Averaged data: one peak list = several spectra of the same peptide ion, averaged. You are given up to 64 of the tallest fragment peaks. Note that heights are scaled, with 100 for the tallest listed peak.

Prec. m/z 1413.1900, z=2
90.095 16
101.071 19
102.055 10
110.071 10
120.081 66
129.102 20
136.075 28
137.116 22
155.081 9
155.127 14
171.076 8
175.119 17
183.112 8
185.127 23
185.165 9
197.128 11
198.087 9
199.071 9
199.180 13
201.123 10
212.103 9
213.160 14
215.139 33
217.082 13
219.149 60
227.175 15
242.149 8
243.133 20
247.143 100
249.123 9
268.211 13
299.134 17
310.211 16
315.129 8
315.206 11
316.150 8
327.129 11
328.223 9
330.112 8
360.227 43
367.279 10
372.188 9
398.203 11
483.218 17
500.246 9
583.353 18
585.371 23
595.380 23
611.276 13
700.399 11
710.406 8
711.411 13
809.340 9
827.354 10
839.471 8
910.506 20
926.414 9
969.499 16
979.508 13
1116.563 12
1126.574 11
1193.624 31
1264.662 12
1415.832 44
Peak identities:
247.143	b2
360.227	b3
700.399	b7-H2O
219.149	a2
310.211	LLT-H2O internal
315.129	DAQ internal
316.150	SEV internal
328.223	LLT internal
483.218	PADAQ internal
101.071	Q immonium
102.055	E immonium
120.081	F immonium
136.075	Y immonium
Peptide: FVLLTSGATVADYNDAPADAQQ(deam)SEVLK(deam)
ID confidence: very low, 25%
Next best: FVLLTSGATVADYNDAPADAQ(deam)QSEVLK(deam) - very low, 20%; FVLLTSGATVADYN(deam)DAPADAQQSEVLK(deam) - very low, 15%

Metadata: Species: Escherichia coli. Ion dissociation was performed by HCD.